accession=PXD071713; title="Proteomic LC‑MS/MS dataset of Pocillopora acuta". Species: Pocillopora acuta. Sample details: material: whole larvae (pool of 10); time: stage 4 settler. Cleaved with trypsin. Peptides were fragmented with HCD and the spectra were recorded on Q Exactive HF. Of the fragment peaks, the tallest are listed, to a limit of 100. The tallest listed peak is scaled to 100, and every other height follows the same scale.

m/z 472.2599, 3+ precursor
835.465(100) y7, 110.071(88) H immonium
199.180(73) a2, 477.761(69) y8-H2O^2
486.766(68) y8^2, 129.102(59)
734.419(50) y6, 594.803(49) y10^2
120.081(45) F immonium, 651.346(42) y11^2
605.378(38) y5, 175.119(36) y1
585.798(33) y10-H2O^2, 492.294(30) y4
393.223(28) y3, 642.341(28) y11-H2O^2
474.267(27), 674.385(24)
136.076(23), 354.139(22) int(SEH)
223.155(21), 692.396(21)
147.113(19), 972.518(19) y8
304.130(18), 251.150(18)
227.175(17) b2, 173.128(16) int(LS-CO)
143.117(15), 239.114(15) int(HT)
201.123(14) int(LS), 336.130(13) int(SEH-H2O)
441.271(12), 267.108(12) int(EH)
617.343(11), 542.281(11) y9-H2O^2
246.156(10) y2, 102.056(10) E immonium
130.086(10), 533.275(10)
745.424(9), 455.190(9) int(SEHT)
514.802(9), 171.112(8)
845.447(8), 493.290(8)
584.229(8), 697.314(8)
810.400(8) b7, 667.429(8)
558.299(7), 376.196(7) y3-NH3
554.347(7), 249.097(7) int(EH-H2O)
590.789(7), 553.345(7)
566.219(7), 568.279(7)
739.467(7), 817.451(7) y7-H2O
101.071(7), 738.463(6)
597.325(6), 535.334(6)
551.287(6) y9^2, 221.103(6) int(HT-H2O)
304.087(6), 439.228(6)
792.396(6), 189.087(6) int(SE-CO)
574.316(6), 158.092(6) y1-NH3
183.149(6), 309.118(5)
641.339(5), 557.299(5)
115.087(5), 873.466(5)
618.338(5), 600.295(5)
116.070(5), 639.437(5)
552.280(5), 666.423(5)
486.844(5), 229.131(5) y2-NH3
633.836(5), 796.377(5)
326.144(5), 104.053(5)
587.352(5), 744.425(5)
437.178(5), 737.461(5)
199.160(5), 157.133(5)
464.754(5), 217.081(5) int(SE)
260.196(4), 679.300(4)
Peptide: ILSEHTEIVFAR - firm
Modifications: none
Calculated mass: 1413.7616 Da
Precursor error: -2.6 ppm
Intensity explained: 64%
Backbone bonds with an ion: 11 of 11
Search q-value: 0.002
Order not shown by the fragments: none